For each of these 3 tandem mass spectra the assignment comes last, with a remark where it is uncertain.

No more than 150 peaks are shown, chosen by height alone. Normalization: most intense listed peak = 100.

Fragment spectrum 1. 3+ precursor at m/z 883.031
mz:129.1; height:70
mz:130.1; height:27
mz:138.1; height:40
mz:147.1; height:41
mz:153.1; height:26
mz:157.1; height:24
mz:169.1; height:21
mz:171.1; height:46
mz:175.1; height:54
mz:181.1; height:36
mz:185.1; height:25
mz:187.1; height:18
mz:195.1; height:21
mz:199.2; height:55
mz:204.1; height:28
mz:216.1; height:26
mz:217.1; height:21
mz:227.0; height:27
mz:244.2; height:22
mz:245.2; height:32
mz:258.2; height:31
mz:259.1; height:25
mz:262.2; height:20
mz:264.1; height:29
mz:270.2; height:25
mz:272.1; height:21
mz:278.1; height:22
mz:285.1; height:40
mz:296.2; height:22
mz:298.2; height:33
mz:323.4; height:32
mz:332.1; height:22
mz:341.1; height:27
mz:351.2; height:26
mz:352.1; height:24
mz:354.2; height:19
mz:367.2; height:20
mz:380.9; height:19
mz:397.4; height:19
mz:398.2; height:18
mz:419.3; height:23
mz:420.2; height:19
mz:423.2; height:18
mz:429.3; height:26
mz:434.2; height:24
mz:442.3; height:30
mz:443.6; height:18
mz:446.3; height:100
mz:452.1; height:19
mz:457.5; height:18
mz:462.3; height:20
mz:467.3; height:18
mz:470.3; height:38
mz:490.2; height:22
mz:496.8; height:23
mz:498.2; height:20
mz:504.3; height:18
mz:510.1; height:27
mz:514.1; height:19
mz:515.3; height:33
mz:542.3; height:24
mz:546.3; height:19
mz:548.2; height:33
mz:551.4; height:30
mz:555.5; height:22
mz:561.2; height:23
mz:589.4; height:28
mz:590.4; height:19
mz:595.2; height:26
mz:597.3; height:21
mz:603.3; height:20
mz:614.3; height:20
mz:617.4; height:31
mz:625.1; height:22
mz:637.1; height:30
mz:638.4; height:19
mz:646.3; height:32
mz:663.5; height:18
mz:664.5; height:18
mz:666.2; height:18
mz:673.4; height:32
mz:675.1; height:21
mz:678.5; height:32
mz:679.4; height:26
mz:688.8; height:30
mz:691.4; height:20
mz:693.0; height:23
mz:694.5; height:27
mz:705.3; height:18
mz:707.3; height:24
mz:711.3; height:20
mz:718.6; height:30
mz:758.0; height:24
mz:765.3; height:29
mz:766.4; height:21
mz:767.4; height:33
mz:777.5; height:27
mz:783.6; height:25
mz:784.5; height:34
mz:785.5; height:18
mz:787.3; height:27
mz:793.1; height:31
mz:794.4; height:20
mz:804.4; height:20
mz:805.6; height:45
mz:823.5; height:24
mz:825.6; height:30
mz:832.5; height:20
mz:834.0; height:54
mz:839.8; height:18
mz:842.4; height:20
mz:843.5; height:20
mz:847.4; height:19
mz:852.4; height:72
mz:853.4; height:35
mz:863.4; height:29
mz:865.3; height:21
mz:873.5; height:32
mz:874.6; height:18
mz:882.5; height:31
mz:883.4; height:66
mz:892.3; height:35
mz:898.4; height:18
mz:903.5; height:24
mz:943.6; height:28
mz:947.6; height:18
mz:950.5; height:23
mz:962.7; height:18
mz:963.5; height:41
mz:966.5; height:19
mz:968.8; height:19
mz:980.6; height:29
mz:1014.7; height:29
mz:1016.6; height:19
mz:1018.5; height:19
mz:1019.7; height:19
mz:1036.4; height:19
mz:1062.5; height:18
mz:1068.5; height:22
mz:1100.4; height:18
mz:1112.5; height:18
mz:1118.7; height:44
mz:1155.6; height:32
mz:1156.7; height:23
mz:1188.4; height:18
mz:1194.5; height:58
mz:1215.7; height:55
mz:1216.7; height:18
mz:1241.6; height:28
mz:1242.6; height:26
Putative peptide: unknown

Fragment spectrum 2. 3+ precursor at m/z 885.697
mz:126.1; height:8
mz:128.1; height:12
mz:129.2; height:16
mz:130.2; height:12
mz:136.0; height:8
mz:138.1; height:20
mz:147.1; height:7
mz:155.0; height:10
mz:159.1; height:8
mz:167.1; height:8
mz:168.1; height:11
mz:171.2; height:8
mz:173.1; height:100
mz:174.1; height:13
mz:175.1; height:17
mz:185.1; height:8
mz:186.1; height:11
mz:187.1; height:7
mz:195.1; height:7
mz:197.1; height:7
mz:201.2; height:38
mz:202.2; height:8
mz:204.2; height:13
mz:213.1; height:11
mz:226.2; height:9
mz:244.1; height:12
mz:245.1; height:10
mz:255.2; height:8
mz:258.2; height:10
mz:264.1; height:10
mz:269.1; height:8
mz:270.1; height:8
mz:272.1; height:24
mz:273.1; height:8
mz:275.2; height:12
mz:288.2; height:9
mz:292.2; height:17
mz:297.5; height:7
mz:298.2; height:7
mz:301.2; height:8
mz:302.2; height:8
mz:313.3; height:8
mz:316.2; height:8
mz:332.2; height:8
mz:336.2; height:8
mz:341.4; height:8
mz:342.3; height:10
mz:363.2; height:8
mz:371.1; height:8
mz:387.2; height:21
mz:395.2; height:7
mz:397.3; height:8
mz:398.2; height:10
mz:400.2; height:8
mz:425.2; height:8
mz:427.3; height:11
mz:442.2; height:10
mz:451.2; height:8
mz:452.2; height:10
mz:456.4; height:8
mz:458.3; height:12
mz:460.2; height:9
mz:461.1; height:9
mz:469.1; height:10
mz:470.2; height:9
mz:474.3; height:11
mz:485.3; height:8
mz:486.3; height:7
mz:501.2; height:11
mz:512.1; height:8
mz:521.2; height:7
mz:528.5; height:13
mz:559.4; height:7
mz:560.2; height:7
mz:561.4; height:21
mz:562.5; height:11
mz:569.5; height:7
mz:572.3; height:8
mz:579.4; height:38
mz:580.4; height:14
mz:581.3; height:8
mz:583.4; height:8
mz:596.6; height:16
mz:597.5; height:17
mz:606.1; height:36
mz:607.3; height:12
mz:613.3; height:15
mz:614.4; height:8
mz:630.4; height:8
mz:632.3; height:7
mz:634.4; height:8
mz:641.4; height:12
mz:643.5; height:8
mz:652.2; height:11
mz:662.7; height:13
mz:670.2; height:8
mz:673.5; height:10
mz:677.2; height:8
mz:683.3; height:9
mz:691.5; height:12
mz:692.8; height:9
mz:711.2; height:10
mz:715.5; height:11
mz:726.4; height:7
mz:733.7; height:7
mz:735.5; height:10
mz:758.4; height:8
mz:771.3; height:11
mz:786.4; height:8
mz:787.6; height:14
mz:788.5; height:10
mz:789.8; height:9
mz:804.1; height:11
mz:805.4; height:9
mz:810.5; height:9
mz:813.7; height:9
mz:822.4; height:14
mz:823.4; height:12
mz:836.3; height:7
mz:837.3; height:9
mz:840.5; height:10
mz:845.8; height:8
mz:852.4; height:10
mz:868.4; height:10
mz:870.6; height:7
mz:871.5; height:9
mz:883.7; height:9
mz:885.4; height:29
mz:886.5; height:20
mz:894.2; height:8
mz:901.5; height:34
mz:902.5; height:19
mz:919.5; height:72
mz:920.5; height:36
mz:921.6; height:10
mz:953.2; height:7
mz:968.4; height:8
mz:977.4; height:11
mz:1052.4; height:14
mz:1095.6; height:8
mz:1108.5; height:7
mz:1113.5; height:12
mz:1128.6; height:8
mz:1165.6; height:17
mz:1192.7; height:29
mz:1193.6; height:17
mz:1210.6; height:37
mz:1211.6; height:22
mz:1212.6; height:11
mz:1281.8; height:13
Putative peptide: none found

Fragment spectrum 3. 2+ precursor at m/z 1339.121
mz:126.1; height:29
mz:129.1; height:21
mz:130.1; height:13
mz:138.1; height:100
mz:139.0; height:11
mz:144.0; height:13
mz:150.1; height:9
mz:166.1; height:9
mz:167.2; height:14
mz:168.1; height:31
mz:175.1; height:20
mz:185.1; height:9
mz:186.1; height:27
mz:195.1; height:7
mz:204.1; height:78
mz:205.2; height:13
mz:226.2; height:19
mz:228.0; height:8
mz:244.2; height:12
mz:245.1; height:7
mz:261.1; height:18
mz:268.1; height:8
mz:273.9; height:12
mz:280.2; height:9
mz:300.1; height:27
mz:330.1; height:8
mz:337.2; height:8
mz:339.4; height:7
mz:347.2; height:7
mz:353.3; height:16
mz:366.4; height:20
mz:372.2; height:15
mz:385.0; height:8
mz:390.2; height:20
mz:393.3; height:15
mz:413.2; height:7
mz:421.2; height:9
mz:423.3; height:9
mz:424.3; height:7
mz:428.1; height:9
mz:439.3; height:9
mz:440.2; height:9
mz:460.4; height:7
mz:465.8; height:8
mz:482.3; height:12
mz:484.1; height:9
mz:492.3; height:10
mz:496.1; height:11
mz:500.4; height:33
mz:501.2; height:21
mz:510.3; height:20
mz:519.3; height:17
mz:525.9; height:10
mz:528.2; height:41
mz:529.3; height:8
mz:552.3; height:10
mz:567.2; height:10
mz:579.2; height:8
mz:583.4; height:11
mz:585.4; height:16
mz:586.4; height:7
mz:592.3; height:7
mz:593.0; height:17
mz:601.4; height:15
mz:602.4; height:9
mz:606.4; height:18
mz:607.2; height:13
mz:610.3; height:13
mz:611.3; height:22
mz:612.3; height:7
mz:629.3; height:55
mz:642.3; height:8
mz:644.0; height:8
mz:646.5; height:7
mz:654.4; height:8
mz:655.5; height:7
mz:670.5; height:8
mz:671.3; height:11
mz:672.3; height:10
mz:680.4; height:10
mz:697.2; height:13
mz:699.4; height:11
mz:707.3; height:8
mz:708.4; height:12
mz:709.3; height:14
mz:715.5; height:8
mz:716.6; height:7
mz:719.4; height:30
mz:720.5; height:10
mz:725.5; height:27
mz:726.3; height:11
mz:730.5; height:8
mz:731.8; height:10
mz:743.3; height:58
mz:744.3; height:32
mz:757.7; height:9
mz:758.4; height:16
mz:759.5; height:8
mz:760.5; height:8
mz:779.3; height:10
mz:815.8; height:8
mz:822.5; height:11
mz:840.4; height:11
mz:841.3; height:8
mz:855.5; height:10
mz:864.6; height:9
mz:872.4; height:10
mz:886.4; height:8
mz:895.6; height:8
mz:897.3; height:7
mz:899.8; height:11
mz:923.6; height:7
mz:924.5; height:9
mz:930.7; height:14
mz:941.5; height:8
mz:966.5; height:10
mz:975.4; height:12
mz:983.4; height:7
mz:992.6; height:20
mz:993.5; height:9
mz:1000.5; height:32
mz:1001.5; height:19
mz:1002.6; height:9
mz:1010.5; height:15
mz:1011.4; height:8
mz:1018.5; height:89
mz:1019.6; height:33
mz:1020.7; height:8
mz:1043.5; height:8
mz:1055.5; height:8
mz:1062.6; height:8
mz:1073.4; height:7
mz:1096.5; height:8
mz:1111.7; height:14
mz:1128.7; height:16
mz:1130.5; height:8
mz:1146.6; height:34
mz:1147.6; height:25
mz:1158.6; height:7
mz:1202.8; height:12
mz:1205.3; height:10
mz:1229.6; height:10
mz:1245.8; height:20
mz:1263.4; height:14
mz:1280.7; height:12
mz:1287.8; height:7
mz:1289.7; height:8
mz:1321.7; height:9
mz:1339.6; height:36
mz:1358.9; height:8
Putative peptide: no reliable match

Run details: Derived from Mus musculus. Recorded on Orbitrap Fusion Lumos. MS2 resolution: low (0.5 m/z tolerance).